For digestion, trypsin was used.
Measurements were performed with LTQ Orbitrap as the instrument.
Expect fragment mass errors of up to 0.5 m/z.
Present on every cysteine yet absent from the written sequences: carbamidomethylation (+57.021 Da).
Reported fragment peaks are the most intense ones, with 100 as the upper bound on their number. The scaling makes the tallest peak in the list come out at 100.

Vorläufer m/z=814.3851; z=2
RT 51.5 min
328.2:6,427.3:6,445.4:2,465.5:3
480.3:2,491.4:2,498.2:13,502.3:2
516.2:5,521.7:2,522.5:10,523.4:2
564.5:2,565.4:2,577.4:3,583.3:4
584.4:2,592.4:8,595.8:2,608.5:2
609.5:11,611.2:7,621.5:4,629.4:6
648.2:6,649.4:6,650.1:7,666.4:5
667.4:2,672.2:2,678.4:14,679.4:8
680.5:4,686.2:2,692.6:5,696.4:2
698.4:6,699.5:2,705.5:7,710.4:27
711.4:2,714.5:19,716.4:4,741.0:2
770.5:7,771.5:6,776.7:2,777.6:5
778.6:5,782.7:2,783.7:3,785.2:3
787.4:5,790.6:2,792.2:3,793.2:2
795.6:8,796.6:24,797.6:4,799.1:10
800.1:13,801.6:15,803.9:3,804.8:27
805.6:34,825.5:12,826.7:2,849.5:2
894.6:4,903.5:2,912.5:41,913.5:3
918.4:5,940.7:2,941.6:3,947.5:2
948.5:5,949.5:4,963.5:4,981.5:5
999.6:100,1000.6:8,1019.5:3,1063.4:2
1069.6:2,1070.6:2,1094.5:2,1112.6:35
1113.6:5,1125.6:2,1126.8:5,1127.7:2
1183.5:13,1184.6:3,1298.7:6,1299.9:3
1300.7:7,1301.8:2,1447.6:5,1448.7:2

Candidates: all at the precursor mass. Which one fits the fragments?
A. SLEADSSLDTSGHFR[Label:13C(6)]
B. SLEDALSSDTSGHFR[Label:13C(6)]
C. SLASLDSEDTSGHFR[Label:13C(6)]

B: SLEDALSSDTSGHFR[Label:13C(6)]. Matched b and y ions by option: 16 for A, 23 for B and 14 for C.

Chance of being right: 0.99
Assignments: 999.6: y9, 912.5: y8, 1112.6: y10, 805.6: precursor-H2O 2+, 710.4: y6, 714.5: y13 2+, 1183.5: y11, 498.2: b5-H2O, 825.5: y7, 609.5: y5, 522.5: y4, 592.4: y5-NH3 or y11 2+, 1000.6: y9 iso1, 611.2: b6-H2O, 1300.7: b13, 698.4: b7-H2O, 1298.7: y12, 629.4: b6, 427.3: b4-H2O, 328.2: y2, 1447.6: b14, 981.5: y9-H2O, 1113.6: y10 iso1, 516.2: b5, 918.4: b9, 716.4: b7, 894.6: y8-H2O, 465.5: y3, 913.5: y8 iso1, 1019.5: b10, 1184.6: y11 iso1, 711.4: y6 iso1, 826.7: y7 iso1, 1448.7: b14 iso1, 1301.8: b13 iso1, 699.5: b7-H2O iso1, 523.4: y4 iso1